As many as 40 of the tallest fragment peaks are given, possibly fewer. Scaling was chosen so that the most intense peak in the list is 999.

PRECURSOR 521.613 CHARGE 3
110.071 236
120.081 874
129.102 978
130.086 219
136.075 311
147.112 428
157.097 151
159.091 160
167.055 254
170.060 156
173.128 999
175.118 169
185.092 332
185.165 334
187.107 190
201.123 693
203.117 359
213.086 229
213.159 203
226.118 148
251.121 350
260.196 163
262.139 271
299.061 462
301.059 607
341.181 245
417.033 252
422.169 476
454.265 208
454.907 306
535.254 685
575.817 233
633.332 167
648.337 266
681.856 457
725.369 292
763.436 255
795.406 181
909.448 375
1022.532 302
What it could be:
  ISPDKLNFILC[Carbamidomethyl]DK [confident, 99%]
Formula: C70H115N17O21S
Theoretical neutral mass: 1561.8174 Da
Cleavages seen: 12 of 12
From protein: Checkpoint protein HUS1 (HUS1, O60921)
Residues: 34-46
Taxon: Homo sapiens
Residues whose order the peaks leave open: none
Assignments:
a2	173.128
y1-H2O	129.102
imm. F	120.081
b2	201.123
y4	535.254
y3	422.169
y11^2+	681.856
y1	147.112
y7	909.448
int SP	185.092
y11^3+	454.907
y8	1022.532
y12^2+	725.369
y2	262.139
y5	648.337
int PDK	341.181
y9^2+	575.817
int PD	213.086
y1-NH3	130.086
int PDKL	454.265
y6	795.406
y10^2+	633.332
int SP-CO	157.097

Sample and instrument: The sample derives from Homo sapiens. Recorded for this sample: strain: MCF7; material: exosomes. Instrument | Q Exactive.